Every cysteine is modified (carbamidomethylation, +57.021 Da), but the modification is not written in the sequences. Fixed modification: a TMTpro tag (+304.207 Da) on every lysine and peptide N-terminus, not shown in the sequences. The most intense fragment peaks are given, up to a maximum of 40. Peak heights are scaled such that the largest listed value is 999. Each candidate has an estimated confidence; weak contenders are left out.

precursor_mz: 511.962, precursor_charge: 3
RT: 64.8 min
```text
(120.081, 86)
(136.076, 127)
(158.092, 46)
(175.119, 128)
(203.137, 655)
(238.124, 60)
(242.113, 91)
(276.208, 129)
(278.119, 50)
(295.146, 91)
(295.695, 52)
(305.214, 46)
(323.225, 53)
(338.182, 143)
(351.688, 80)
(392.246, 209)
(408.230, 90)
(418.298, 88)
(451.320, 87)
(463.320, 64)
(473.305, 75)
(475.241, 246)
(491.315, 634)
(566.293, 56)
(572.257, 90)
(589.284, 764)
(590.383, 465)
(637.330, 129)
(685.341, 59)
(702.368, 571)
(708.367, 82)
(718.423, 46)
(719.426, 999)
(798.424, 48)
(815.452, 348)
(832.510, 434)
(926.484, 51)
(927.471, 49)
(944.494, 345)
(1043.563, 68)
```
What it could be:
- SVVELINHYR (0.99)
Modifications: only the fixed ones; Chemical formula: C63[13C]7H113N17[15N]2O19; Theoretical neutral mass: 1532.8636 Da; Explained intensity: 80%; Bonds covered: 9 of 9; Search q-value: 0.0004; Species: Mus musculus; Observed mass: 1532.864 Da; Peptide ends: one end was not made by the enzyme; Order not fixed by the main ion series: none
Peak labels:
mz,ion
136.076,Y immonium
158.092,y1-NH3
175.119,y1
238.124,y3 2+
295.146,y4 2+
305.214,intact tag
338.182,y2
351.688,y5 2+
392.246,b1
408.230,y6 2+
463.320,a2
473.305,b2-H2O
475.241,y3
491.315,b2
572.257,y4-NH3
589.284,y4
590.383,b3
685.341,y5-NH3
702.368,y5
719.426,b4
798.424,y6-NH3
815.452,y6
832.510,b5
926.484,y7-H2O
927.471,y7-NH3
944.494,y7
1043.563,y8

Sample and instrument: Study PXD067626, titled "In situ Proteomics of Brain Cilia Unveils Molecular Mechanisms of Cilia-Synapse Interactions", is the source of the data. Sample source (organism): Mus musculus. Sample details: extract: streptavidin-enriched biotinylated proteins; fraction: fraction 8. Cleavage enzyme: trypsin. Peptides were fragmented with HCD.